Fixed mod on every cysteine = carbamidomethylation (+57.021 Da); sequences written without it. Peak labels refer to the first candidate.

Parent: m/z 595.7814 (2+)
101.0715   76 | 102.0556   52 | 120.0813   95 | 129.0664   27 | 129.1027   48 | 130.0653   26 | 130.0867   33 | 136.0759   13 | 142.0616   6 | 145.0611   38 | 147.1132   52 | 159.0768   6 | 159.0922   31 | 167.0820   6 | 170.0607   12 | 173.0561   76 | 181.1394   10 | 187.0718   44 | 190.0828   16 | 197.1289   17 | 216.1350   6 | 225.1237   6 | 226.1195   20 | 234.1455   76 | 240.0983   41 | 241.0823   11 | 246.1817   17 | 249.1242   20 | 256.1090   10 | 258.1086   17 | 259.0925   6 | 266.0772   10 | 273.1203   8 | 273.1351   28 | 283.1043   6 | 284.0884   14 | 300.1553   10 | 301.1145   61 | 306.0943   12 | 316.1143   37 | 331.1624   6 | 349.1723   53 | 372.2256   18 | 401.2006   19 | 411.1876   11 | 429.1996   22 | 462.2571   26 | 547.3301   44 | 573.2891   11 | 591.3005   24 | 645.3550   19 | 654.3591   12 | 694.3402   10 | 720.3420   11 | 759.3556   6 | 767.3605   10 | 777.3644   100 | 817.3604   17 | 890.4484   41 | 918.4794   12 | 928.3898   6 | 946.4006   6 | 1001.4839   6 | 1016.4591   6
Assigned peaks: Q immonium (101.0715), E immonium (102.0556), y1-H2O (129.1027), y1-NH3 (130.0867), a1 (145.0611), y1 (147.1132), int(GE-CO) (159.0768), b1 (173.0561), int(GE) (187.0718), y2-H2O (216.1350), y2 (234.1455), int(EE-H2O) (241.0823), int(EE) (259.0925), a2 (273.1203), b2-H2O (283.1043), b2-NH3 (284.0884), int(LGE) (300.1553), b2 (301.1145), int(GEE) (316.1143), y3-H2O (331.1624), y3 (349.1723), int(LGEE) (429.1996), y4 (462.2571), y5-H2O (573.2891), y5 (591.3005), y6 (720.3420), y7-H2O (759.3556), y7 (777.3644), y8 (890.4484), y9-NH3 (1001.4839)
Candidates, best first: {"[+43.0058]-EQLGEEIDSK": "99%"}
PTMs: carbamylation on the N-terminus
Elemental formula: C48H79N13O22
Bond coverage: 9 of 9
Observed mass: 1189.548 Da
Order not shown by the fragments: none

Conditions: This one is from Homo sapiens. Experimental condition: material: T lymphocyte nuclei; extract: TiO2 phosphopeptide enrichment; silac mix: resting vs IL-2 stimulated 5 min. Peptides were generated by digestion with trypsin. Fragmentation was carried out by HCD.